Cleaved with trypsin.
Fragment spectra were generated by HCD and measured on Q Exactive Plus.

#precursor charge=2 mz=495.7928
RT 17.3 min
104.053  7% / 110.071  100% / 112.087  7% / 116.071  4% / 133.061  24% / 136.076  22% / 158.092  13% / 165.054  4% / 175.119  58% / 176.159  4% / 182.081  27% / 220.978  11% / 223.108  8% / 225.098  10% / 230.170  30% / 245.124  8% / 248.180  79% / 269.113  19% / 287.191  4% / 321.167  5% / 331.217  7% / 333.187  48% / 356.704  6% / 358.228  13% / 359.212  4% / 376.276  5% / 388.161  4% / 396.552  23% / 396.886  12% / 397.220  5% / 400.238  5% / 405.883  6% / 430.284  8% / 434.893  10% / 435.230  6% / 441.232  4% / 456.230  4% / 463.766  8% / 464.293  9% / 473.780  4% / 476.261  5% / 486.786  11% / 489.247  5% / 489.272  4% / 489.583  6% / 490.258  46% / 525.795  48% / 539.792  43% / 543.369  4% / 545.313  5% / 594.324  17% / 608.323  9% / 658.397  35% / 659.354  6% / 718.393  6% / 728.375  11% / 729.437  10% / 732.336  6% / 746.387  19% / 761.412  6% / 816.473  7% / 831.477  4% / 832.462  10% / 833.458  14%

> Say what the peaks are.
{"y1 +R": 175.12, "y3 +AS": 333.19, "b1 +(tmt)-T": 331.22, "b2 +V": 430.28, "b3 +L": 543.37, "b4 +D": 658.40, "b5 +A": 729.44, "b6 +S": 816.47, "y1-NH3": 158.09, "y2-NH3": 245.12, "precursor-H2O^2": 486.79, "imm R-NH3": 112.09, "tag ion": 230.17}

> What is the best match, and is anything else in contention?
(tmt)-TVLDASR (98%)

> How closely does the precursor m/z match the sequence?
Theoretical m/z 495.7927; mass error +0.2 ppm.

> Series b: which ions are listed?
b1, b2, b3, b4, b5 and b6.